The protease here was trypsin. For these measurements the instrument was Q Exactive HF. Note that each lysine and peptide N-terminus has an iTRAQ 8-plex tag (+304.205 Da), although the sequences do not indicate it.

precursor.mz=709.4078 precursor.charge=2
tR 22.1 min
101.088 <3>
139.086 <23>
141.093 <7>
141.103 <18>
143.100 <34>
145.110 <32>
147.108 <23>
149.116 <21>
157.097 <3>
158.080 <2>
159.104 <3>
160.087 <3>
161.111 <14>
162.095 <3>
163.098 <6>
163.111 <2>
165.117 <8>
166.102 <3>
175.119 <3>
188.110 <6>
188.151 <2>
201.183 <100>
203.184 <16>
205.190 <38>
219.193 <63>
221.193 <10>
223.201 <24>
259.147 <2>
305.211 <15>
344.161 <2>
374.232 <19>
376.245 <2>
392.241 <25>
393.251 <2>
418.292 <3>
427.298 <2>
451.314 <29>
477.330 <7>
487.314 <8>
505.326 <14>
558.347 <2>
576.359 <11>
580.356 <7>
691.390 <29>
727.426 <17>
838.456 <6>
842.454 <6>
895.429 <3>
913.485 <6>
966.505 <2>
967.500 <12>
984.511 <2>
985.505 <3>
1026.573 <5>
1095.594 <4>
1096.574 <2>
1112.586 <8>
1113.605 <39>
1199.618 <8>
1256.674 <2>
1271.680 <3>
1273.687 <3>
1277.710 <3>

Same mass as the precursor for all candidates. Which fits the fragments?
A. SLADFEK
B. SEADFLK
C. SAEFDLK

Final answer: A, SLADFEK.

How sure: 99%
Annotation:
691.390: b4
451.314: y1
392.241: b1
727.426: y3
305.211: intact tag
505.326: b2
967.500: b6
576.359: b3
487.314: b2-H2O
477.330: a2
580.356: y2
913.485: y5
842.454: y4
838.456: b5
1026.573: y6
558.347: b3-H2O